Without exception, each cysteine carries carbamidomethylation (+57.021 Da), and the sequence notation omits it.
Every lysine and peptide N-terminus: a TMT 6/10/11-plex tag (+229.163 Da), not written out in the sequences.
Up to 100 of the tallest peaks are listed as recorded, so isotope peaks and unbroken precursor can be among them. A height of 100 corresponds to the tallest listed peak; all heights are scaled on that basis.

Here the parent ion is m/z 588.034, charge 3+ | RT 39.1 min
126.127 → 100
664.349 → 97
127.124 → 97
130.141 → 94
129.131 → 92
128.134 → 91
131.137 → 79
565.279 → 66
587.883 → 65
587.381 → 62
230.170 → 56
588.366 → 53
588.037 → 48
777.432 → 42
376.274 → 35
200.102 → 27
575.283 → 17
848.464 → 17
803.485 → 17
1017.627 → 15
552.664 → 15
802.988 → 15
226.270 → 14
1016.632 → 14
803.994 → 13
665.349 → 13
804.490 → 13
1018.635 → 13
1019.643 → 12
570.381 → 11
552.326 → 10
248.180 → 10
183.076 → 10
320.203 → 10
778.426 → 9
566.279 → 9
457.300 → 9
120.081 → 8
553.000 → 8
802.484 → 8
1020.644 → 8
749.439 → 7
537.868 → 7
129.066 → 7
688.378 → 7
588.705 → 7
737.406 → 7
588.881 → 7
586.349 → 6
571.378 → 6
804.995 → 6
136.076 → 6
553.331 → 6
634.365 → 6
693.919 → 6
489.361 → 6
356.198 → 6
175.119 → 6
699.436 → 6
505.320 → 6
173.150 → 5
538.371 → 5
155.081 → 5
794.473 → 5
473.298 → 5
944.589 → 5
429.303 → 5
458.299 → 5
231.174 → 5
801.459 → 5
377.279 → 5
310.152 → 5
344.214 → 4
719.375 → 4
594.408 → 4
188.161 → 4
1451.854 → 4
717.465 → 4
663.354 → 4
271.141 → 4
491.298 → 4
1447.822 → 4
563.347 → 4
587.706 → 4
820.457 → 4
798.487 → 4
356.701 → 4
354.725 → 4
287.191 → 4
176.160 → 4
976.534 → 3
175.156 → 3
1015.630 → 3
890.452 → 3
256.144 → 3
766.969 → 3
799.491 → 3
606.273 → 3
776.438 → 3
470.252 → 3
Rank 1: TEDIIIKDK, probability 0.90
Elemental formula: C71[13C]12H143N14[15N]3O23; Calculated mass: 1761.0856 Da; Intensity explained: 49%; Backbone bonds with an ion: 5 of 8; Observed mass: 1761.080 Da
Marked peaks: 376.274 y1, 491.298 y2, 537.868 y5++, 594.408 y6++, 575.283 b3, 688.378 b4, 801.459 b5, 693.919 b8++, 473.298 y2-H2O, 588.037 p+++, 230.170 tag ion, 126.127 reporter ion, 127.124 reporter ion, 128.134 reporter ion, 129.131 reporter ion, 130.141 reporter ion, 131.137 reporter ion, 231.174 tag ion iso1, 377.279 y1 iso1, 538.371 y5++ iso1, 588.366 p+++ iso1, 588.705 p+++ iso2

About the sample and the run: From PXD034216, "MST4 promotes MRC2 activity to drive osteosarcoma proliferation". Taxon: Homo sapiens. Conditions of this sample: strain: SaOS-2; material: osteosarcoma cells; tmt mix: MST4 overexpression and empty vector control, three replicates each. Enzyme used for proteolysis: trypsin. Instrument used: Orbitrap Fusion. Fragmentation used: HCD.